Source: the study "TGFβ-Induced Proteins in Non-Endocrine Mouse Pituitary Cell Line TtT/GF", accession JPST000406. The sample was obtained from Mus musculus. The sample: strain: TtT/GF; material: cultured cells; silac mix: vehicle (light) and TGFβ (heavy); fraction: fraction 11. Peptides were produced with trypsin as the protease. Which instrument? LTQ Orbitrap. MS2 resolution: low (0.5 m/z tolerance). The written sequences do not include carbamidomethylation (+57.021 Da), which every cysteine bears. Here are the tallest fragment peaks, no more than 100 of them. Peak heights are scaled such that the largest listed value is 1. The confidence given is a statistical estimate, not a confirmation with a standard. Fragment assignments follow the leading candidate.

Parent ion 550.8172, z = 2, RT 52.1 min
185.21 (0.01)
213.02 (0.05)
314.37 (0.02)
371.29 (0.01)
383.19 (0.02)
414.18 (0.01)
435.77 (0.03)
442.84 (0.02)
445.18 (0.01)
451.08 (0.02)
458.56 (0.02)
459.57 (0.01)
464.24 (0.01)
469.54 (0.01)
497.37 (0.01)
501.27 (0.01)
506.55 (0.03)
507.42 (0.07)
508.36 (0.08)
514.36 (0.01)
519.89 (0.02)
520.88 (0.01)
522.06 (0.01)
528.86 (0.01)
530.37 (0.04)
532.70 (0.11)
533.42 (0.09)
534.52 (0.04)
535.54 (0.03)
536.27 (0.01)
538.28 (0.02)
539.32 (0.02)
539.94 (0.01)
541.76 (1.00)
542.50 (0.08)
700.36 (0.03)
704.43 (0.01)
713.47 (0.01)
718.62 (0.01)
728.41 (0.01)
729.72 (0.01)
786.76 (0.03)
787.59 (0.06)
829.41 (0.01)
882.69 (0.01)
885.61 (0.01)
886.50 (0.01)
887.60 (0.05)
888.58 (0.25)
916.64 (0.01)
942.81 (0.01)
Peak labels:
y4 530.37
y7 +SGI 787.59
y8 +T 888.58
b3 +VLT 314.37
y8-H2O++ 435.77
precursor-H2O++ 541.76
Matches: {"VLTSGIFETK(+6.02)": "almost certain, 99%"}
PTMs: a heavy SILAC label on K10; Formula: C44[13C]6H83N11O16; Calculated monoisotopic mass: 1099.6221 Da; Cleavages seen: 3 of 9; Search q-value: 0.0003; Protein match: Guanine nucleotide-binding protein G(s) subunit alpha isoforms XLas (Gnas, Q6R0H7); Residues: 941-950; Observed mass: 1099.620 Da; Order taken from the database: V1-L2, S4-I6, F7-K10